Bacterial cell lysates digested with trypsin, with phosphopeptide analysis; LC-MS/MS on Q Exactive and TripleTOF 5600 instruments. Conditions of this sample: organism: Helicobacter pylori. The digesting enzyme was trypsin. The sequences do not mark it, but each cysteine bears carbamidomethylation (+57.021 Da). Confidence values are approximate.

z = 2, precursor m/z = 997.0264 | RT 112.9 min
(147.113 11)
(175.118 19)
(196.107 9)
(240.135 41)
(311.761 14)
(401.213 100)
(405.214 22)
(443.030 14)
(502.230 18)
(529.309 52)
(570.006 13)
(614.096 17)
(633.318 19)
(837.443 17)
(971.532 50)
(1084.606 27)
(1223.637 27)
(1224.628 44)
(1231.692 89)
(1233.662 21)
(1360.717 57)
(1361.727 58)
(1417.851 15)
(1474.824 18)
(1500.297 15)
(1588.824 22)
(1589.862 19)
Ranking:
  EKFDLEFLNSQIKPER, 0.99
PTMs: none; Elemental formula: C90H141N23O28; Monoisotopic mass: 1992.0316 Da; Mass error: +3.3 ppm; Bond coverage: 8 of 15; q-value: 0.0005; Observed mass: 1992.038 Da
Peak labels: 401.213 y_3, 1231.692 y_10, 1361.727 y_11 isotope, 1360.717 y_11, 529.309 y_4, 971.532 y_8, 240.135 b_2-H2O, 1084.606 y_9, 1588.824 y_13, 405.214 b_3, 175.118 y_1, 633.318 b_5, 502.230 b_4-H2O